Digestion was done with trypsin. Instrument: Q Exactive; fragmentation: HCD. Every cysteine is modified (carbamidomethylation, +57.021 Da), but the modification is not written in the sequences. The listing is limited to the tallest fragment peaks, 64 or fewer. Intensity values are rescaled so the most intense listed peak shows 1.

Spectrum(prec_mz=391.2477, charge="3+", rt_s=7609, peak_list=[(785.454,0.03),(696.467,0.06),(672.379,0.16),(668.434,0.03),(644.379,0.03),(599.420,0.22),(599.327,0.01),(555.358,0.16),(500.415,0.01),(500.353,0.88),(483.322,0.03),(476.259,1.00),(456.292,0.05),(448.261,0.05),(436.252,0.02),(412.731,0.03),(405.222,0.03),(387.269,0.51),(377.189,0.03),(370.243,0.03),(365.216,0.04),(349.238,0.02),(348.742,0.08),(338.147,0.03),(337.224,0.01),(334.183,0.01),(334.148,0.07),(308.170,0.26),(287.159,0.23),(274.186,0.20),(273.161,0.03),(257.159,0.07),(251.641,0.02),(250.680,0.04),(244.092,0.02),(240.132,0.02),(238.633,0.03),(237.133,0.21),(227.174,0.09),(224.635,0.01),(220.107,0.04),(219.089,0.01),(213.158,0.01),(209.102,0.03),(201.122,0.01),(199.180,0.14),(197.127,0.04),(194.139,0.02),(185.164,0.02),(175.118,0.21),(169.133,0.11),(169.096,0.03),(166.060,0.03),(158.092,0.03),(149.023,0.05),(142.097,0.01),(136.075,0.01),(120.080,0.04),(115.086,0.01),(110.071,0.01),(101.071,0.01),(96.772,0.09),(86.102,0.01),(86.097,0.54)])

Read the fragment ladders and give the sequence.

Precursor at m/z 391.2477 and 3+, hence neutral mass 1170.721 Da.

y ions, from the C-terminus, starting at water plus a proton (19.018):
y1 175.118: +156.100 = R
y2 274.186: +99.068 = V
y3 387.269: +113.083 = L/I
y4 500.353: +113.084 = L/I
y5 599.420: +99.067 = V
y6 696.467: +97.047 = P
The last y ion falls 475.26 short of MH+, which corresponds to an unread stretch

b ions read from the N-terminal end; the starting point is a proton (1.007):
b2 237.133: +236.126 = a mass that would fit H + V
b3 308.170: +71.037 = A
b4 405.222: +97.052 = P
b5 476.259: +71.037 = A
b7 672.379: +196.120 = a mass that would fit P + V

Reading, N- to C-terminus: {236.126}APAPVLLVR (unresolved stretches are given as masses). Any L could be I.

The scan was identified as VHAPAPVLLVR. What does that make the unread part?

Gap 236.126 -> VH (236.127)
Total: 1170.724 Da calculated, 1170.721 Da from the precursor.

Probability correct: 99%
Fragment assignments: 476.259 (b_5), 500.353 (y_4), 86.097 (imm. L/I), 387.269 (y_3), 308.170 (b_3), 287.159 (b_6++), 599.420 (y_5), 237.133 (b_2), 175.118 (y_1), 274.186 (y_2), 672.379 (b_7), 199.180 (LL-CO internal), 169.133 (PV-CO internal), 227.174 (LL internal), 348.742 (y_6++), 257.159 (y_2-NH3), 696.467 (y_6), 448.261 (a_5), 365.216 (PAPV internal), 197.127 (PV internal), 250.680 (y_4++), 209.102 (HA internal), 370.243 (y_3-NH3), 483.322 (y_4-NH3), 158.092 (y_1-NH3), 169.096 (AP internal), 238.633 (b_5++), 405.222 (b_4), 377.189 (HAPA internal), 194.139 (y_3++), 185.164 (VL-CO internal), 240.132 (APA internal), 110.071 (imm. H), 213.158 (VL internal)